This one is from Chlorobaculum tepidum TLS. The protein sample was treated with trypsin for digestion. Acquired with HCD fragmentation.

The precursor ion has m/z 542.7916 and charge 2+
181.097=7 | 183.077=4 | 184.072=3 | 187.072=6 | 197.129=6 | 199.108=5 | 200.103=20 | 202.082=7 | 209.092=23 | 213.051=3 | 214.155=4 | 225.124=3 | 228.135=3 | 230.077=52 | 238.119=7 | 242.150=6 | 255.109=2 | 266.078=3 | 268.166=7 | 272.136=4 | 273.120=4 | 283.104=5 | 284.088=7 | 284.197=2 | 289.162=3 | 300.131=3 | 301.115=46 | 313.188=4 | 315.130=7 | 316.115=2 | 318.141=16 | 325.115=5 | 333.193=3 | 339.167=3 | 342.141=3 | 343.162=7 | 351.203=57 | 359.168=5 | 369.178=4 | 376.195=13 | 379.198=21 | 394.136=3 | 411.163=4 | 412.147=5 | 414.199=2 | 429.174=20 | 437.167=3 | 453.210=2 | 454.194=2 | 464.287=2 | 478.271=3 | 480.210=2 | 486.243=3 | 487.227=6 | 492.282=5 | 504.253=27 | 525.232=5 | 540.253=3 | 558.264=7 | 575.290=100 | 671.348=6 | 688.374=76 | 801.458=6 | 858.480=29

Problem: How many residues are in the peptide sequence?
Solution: 10 residues long.

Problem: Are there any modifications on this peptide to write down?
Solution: No, nothing to report.

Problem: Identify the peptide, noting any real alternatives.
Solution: EPGLLAQSNR (confidence 99%)

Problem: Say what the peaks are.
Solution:
- y(2), 289.162
- y(3), 376.195
- y(4), 504.253
- y(5), 575.290
- y(6), 688.374
- y(7), 801.458
- y(8), 858.480
- y(9)++, 478.271
- y(2)-NH3, 272.136
- y(3)-NH3, 359.168
- y(4)-H2O, 486.243
- y(4)-NH3, 487.227
- y(5)-NH3, 558.264
- y(6)-NH3, 671.348
- b(2)-H2O, 209.092
- b(4)-H2O, 379.198
- b(5)-H2O, 492.282
- a(2), 199.108
- int. SN-H2O, 184.072
- int. AQ, 200.103
- int. SN, 202.082
- int. PGL, 268.166
- int. GLL, 284.197
- int. LAQ, 313.188

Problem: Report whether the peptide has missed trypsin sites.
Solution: No missed cleavages.

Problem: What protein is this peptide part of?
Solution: Magnesium-chelatase 38 kDa subunit (bchI, Q93SW1), residues 172 to 181.